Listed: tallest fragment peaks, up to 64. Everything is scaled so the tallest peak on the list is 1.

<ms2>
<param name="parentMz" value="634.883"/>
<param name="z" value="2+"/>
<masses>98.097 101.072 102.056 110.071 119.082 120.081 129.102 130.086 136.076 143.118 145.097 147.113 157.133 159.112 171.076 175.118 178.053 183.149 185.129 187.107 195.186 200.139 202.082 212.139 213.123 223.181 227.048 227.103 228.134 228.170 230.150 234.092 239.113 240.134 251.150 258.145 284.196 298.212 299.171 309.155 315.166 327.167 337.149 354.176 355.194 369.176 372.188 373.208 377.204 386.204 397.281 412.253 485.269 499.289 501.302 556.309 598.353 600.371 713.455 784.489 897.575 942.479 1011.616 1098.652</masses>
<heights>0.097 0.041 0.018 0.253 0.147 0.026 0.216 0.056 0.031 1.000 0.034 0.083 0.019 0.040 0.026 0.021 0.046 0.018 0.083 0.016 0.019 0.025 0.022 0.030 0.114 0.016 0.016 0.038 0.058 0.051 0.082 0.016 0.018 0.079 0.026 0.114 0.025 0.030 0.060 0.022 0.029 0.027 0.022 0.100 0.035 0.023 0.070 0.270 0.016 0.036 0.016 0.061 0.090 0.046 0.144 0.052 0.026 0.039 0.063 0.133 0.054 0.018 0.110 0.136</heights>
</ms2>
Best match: [+57.0215]-LSNLALVKPEK, probability 90%
PTMs: carbamidomethylation on the N-terminus
Theoretical neutral mass: 1267.7500 Da
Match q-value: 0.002
Protein match: Programmed cell death protein 5 (Pdcd5, P56812)
Location: 56-66
Precursor neutral mass: 1267.751 Da
Explained peaks: 102.056: immonium E, 129.102: y1-H2O, 130.086: y1-NH3, 143.118: a1, 147.113: y1, 157.133: internal LA-CO, 185.129: internal LA, 200.139: internal NL-CO, 202.082: internal SN, 227.103: internal PE, 228.134: internal NL, 228.170: internal VK, 230.150: a2, 240.134: b2-H2O, 258.145: b2, 284.196: internal ALV, 298.212: internal LAL, 299.171: internal NLA, 315.166: internal SNL, 354.176: b3-H2O, 355.194: y3-H2O, 372.188: b3, 373.208: y3, 386.204: internal SNLA, 397.281: internal LALV, 412.253: internal NLAL, 485.269: b4, 501.302: y4, 556.309: b5, 600.371: y5, 713.455: y6, 784.489: y7, 897.575: y8, 1011.616: y9, 1098.652: y10

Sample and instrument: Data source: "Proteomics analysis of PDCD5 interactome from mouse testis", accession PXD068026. The sample under study is from Mus musculus. Digested with trypsin. Recorded on Q Exactive Plus. Multiply charged fragments may be listed at their singly charged m/z, since the data were charge-deconvoluted.